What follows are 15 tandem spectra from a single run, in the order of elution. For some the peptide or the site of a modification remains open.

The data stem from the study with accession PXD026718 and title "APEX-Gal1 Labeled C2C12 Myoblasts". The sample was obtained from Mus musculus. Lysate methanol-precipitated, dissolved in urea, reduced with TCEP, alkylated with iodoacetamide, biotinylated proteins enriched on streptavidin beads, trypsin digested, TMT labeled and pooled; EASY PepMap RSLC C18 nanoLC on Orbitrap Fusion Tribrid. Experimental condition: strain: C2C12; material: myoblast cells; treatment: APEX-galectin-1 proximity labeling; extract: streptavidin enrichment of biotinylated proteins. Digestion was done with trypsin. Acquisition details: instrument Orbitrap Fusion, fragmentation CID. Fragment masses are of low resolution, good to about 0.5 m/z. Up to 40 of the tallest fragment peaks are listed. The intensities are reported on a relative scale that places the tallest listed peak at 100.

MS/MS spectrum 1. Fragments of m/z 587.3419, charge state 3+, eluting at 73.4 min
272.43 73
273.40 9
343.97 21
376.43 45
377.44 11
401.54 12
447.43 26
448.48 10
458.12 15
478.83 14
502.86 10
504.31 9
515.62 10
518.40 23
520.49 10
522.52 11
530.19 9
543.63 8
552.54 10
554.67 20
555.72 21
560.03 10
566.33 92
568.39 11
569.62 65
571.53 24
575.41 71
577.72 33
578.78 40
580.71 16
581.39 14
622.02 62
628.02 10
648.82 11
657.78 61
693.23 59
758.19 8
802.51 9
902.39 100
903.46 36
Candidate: K[TMT6plex]LWEEQQAAAK[TMT6plex]
Reliability: 45%
Also possible: [TMT6plex]-KLWEEQQAAAK[TMT6plex] [10%]
Fragment ions (top candidate): {"y1": 376.43, "y2": 447.43, "y3": 518.40, "y8^2": 552.54, "b6^2": 522.52, "b8^2": 622.02, "b10^2": 693.23, "y4-H2O": 571.53, "b9^2 or b3": 657.78, "y1 iso1": 377.44, "y2 iso1": 448.48}

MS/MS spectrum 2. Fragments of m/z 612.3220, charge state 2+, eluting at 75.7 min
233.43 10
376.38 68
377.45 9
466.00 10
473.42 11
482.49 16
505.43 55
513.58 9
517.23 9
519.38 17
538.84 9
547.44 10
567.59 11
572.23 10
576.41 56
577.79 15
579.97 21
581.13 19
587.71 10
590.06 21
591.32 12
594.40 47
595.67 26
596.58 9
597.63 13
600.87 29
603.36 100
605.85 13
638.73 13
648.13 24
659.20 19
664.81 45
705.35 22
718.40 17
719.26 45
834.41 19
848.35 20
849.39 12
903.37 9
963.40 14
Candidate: FLEEEAEK[TMT6plex]
Reliability: 99%
Modifications: a TMT 6/10/11-plex tag on K8
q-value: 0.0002
Taxon: Mus musculus
Fragment ions: {"y1": 376.38, "y2": 505.43, "y3": 576.41, "y4": 705.35, "y5": 834.41, "y6": 963.40, "y6^2": 482.49, "y7^2": 538.84, "b4": 519.38, "b5": 648.13, "b6": 719.26, "b7": 848.35, "p-H2O^2": 603.36, "y1 iso1": 377.45, "b7 iso1": 849.39}

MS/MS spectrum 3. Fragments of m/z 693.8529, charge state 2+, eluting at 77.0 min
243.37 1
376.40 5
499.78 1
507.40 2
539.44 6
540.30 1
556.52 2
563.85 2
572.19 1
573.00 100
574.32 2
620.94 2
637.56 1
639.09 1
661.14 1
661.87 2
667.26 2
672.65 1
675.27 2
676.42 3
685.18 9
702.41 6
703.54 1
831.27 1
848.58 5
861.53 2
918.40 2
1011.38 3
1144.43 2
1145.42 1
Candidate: LEPESEYYK[TMT6plex]
Reliability: 99%
Modifications: a TMT 6/10/11-plex tag on K9
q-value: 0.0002
Taxon: Mus musculus
Fragment ions: {"y1": 376.40, "y2": 539.44, "y3": 702.41, "y5": 918.40, "y7": 1144.43, "y7^2": 573.00, "b7": 848.58, "b8": 1011.38, "y2 iso1": 540.30, "y3 iso1": 703.54, "y7 iso1": 1145.42}

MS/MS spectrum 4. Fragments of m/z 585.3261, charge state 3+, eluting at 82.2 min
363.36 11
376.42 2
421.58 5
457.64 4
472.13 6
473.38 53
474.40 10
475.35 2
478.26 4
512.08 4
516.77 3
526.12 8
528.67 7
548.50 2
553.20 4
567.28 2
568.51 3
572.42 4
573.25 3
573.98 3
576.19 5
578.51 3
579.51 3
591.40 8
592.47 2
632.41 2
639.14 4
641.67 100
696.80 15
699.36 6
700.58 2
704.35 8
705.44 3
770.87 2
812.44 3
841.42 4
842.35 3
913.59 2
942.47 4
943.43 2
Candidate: K[TMT6plex]DPEITHLIDSTR
Reliability: 95%
Modifications: a TMT 6/10/11-plex tag on K1
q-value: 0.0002
Taxon: Mus musculus
Fragment ions: {"y3": 363.36, "y4": 478.26, "y5": 591.40, "y6": 704.35, "y7": 841.42, "y8": 942.47, "y11^2": 641.67, "b2": 473.38, "b4": 699.36, "b5": 812.44, "b6": 913.59, "b7^2": 526.12, "b10^2": 696.80, "b2 iso1": 474.40, "y5 iso1": 592.47, "y6 iso1": 705.44, "y7 iso1": 842.35, "y8 iso1": 943.43}

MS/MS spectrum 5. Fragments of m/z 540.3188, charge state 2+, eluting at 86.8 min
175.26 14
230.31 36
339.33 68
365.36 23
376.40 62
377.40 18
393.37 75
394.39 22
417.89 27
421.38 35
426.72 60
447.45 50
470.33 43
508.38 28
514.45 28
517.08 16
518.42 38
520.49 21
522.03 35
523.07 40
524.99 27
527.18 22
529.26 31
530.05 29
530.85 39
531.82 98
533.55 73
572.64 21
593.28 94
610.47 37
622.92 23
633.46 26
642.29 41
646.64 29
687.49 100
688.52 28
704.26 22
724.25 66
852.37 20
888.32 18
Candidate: LDLQYAK[TMT6plex]
Reliability: 95%
Modifications: a TMT 6/10/11-plex tag on K7
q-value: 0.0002
Taxon: Mus musculus
Fragment ions: {"y1": 376.40, "y2": 447.45, "y3": 610.47, "y5^2": 426.72, "b4": 470.33, "b5": 633.46, "b6": 704.26, "y1 iso1": 377.40}

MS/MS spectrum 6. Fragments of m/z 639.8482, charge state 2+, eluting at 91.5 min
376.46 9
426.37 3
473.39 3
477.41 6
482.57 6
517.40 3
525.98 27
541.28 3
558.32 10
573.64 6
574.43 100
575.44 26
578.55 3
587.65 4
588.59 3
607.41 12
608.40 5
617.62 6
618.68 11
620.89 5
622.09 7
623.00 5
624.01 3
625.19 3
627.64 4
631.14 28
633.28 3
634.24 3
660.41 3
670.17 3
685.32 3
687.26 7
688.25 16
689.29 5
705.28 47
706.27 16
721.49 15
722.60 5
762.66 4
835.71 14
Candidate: DISQNFPTK[TMT6plex]
Reliability: 99%
Modifications: a TMT 6/10/11-plex tag on K9
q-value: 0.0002
Taxon: Mus musculus
Fragment ions: {"y1": 376.46, "y2": 477.41, "y3": 574.43, "y4": 721.49, "y5": 835.71, "y7^2": 525.98, "b5": 558.32, "b6": 705.28, "b5-NH3": 541.28, "p-H2O^2": 631.14, "y3 iso1": 575.44, "b6 iso1": 706.27, "y4 iso1": 722.60}

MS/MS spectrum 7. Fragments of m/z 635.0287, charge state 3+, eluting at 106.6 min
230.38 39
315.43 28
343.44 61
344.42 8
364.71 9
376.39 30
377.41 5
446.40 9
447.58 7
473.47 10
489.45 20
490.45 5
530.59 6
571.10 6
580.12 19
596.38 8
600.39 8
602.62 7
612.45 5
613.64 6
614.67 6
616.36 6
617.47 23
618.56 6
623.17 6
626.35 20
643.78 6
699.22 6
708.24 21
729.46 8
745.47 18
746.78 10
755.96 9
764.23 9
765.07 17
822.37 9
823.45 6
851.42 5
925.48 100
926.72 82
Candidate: WK[TMT6plex]DDGDLVQQLK[TMT6plex]
Reliability: 99%
Modifications: a TMT 6/10/11-plex tag on K2 and a TMT 6/10/11-plex tag on K12
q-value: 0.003
Taxon: Mus musculus
Fragment ions: {"y1": 376.39, "y2": 489.45, "y3": 617.47, "y4": 745.47, "y9^2": 623.17, "b7^2": 530.59, "b8^2": 580.12, "b9^2": 643.78, "b10^2": 708.24, "y3-NH3": 600.39, "y1 iso1": 377.41, "y2 iso1": 490.45, "y3 iso1": 618.56}

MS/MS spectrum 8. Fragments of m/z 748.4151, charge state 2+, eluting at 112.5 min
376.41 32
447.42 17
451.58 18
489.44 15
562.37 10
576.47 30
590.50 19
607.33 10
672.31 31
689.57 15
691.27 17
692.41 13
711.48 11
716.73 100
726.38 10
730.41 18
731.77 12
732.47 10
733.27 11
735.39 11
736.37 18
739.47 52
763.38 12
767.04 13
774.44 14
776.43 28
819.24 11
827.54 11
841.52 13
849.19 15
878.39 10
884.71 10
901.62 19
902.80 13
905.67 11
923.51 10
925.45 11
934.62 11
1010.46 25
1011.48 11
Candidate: IGDTVSFSIEAK[TMT6plex]
Reliability: 99%
Modifications: a TMT 6/10/11-plex tag on K12
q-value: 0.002
Fragment ions: {"y1": 376.41, "y2": 447.42, "y3": 576.47, "y4": 689.57, "y5": 776.43, "y6": 923.51, "y6-H2O": 905.67, "p-H2O^2": 739.47}

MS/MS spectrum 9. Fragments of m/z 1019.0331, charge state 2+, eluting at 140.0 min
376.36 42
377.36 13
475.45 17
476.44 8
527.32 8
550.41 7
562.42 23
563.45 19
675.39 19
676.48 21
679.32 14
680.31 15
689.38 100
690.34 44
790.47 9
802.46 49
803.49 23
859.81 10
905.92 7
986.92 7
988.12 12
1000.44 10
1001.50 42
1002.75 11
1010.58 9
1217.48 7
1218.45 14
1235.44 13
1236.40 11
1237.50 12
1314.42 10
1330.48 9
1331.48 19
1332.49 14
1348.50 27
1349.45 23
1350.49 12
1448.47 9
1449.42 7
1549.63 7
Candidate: NLFLTGNQM[Oxidation]TVLPAGAFAR
Reliability: 90%
Modifications: oxidation on M9
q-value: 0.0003
Taxon: Mus musculus
Fragment ions: {"y7": 689.38, "y8": 802.46, "y15": 1549.63, "y17^2": 905.92, "b11": 1235.44, "b12": 1348.50, "b11-H2O": 1217.48, "b11-NH3": 1218.45, "y7 iso1": 690.34, "y8 iso1": 803.49, "b11 iso1": 1236.40, "b12 iso1": 1349.45}

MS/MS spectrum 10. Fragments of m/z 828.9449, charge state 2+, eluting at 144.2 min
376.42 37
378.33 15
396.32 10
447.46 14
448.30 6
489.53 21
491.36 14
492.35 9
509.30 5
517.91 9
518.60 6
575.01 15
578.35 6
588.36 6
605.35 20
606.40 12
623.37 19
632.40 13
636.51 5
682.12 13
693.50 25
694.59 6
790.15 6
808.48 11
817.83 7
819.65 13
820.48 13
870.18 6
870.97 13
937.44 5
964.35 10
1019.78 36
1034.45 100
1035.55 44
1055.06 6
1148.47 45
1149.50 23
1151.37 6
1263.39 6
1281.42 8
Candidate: FFTINPEDGFIK[TMT6plex]
Reliability: 99%
Modifications: a TMT 6/10/11-plex tag on K12
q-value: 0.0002
Taxon: Mus musculus
Fragment ions: {"y1": 376.42, "y2": 489.53, "y3": 636.51, "y4": 693.50, "y5": 808.48, "y6": 937.44, "y7": 1034.45, "y7^2": 517.91, "y8": 1148.47, "y8^2": 575.01, "y10^2": 682.12, "b3": 396.32, "b4": 509.30, "b5": 623.37, "b8": 964.35, "b11": 1281.42, "b3-H2O": 378.33, "b4-H2O": 491.36, "b5-H2O": 605.35, "b10-NH3": 1151.37, "y4 iso1": 694.59, "y7 iso1": 1035.55, "y8 iso1": 1149.50}

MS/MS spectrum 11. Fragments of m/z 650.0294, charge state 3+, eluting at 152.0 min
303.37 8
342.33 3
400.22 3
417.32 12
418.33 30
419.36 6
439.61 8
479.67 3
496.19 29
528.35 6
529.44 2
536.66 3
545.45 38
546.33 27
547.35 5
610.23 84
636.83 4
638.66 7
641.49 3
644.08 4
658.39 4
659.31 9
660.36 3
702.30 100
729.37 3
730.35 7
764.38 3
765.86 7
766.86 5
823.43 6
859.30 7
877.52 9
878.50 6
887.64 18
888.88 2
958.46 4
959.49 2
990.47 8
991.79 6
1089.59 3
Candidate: [TMT6plex]-GVTYNIIVEALQN[Deamidated]QR
Reliability: 75%
Also possible: [TMT6plex]-GVTYNIIVEALQ[Deamidated]NQR [20%]
Taxon: Mus musculus
Fragment ions (top candidate): {"y3": 418.33, "y5": 659.31, "y6": 730.35, "y8": 958.46, "y8^2": 479.67, "b5": 764.38, "b6": 877.52, "b6^2": 439.61, "b7": 990.47, "b7^2": 496.19, "b8": 1089.59, "b8^2": 545.45, "b9^2": 610.23, "b11^2": 702.30, "b12^2": 765.86, "b14^2": 887.64, "y3-H2O": 400.22, "y3 iso1": 419.36, "y5 iso1": 660.36, "y8 iso1": 959.49}

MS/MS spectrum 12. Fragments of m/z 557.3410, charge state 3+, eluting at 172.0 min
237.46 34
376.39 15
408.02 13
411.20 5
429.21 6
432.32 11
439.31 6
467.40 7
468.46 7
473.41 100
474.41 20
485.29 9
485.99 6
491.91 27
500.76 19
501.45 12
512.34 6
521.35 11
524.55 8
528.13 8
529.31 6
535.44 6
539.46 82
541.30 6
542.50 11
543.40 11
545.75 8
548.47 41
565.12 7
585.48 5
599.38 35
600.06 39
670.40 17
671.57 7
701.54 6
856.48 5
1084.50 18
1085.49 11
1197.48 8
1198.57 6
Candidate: ITTLLQWLDLPK[TMT6plex]
Reliability: 99%
Modifications: a TMT 6/10/11-plex tag on K12
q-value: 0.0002
Taxon: Mus musculus
Fragment ions: {"y1": 376.39, "y2": 473.41, "y2^2": 237.46, "y4": 701.54, "y5^2": 408.02, "y6^2": 500.76, "y7^2": 565.12, "b4": 429.21, "b5": 542.50, "b6": 670.40, "b7": 856.48, "b8^2": 485.29, "b9": 1084.50, "b10^2": 599.38, "y6-H2O^2": 491.91, "b4-H2O": 411.20, "y2 iso1": 474.41, "b6 iso1": 671.57, "b9 iso1": 1085.49}

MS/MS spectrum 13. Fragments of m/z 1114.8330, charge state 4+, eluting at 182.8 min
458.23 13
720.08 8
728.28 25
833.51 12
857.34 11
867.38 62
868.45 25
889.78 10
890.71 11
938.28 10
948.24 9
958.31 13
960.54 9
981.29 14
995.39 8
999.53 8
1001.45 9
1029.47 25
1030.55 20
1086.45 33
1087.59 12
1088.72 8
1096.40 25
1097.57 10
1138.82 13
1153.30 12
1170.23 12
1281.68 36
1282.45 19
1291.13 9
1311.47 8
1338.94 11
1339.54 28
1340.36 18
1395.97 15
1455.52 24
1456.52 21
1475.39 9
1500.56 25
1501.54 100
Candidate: [TMT6plex]-YTLSYTAGPQGSPLLDPDIQITGNNIMLVASQPALQGPER via the M+1 peak
Reliability: 90%
Modifications: a TMT 6/10/11-plex tag on the N-terminus
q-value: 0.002
Taxon: Mus musculus
Fragment ions: {"y4": 458.23, "y8": 867.38, "y9": 995.39, "y11": 1153.30, "y24^2": 1281.68, "y25^2": 1339.54, "y26^2": 1395.97, "y28^2": 1500.56, "b5": 857.34, "b6": 958.31, "b7": 1029.47, "b8": 1086.45, "b10": 1311.47, "b12": 1455.52, "b14^2": 833.51, "a7": 1001.45, "y8 iso1": 868.45, "b7 iso1": 1030.55, "b8 iso1": 1087.59, "b12 iso1": 1456.52}

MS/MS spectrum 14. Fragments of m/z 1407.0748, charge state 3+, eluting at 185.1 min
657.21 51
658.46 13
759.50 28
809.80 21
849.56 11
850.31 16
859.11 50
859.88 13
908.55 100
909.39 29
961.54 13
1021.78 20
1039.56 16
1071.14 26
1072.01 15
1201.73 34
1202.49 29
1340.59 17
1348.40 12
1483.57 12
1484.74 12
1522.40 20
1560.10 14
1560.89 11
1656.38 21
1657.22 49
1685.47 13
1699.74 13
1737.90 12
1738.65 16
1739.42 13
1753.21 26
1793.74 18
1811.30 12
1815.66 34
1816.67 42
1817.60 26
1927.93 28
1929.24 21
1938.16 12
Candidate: [TMT6plex]-DDK[TMT6plex]ESAPISDTVVPEVPQLTDLSFVDITDSSIGLR via the M+2 peak
Reliability: 60%
Also possible: [TMT6plex]-DDK[TMT6plex]ESAPISDTVVPEVPQ[Deamidated]LTDLSFVDITDSSIGLR via the M+1 peak [30%]
Taxon: Mus musculus
Fragment ions (top candidate): {"y9": 961.54, "y14": 1522.40, "y16": 1738.65, "y22^2": 1201.73, "b12^2": 859.11, "b13": 1815.66, "b13^2": 908.55, "b15^2": 1021.78, "b16^2": 1071.14, "b21^2": 1348.40, "b27^2": 1685.47, "b29^2": 1793.74, "b12-NH3": 1699.74, "b32-H2O^2 or y34-H2O^2": 1927.93, "b13 iso1": 1816.67}

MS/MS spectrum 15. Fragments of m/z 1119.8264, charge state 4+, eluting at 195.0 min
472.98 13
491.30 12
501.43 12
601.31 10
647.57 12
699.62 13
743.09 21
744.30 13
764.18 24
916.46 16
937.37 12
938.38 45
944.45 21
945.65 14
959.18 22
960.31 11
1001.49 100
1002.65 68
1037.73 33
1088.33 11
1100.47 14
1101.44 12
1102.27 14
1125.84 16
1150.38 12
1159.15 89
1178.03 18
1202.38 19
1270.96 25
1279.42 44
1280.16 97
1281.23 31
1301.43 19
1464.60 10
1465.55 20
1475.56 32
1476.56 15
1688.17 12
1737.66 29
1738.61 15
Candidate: [TMT6plex]-ALGDIPLSYLC[Carbamidomethyl]DFSPQDLHSVPSSVM[Oxidation]WLVGPQDLDK[TMT6plex] via the M+2 peak
Reliability: 55%
Fragment ions: {"y2": 491.30, "y6": 944.45, "y6^2": 472.98, "y7": 1001.49, "y7^2": 501.43, "y8": 1100.47, "y15^2": 959.18, "b21^2": 1279.42, "b28^2": 1688.17, "b29^2": 1737.66, "b19-NH3^2 or b19-H2O^2": 1178.03, "b21-H2O^2 or b21-NH3^2": 1270.96, "b25^2 or y24^2": 1464.60, "y6 iso1": 945.65, "y7 iso1": 1002.65, "y8 iso1": 1101.44}